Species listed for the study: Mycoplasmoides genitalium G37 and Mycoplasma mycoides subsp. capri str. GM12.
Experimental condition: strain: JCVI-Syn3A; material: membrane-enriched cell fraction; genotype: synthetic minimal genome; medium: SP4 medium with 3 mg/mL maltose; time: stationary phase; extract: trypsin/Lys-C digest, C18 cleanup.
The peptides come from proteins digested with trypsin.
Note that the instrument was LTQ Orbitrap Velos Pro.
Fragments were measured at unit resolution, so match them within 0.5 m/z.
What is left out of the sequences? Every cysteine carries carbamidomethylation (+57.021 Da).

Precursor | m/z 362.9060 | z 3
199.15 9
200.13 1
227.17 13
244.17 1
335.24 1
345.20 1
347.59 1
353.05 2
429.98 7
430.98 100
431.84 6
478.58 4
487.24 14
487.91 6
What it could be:
1. LLFSLIRPK (90%)
Formula: C53H91N13O11
Mass error: +0.1 ppm
Matched intensity: 81%
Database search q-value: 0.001
Peaks accounted for:
a2 199.15
b2 227.17
y7++ 430.98
y8++ 487.24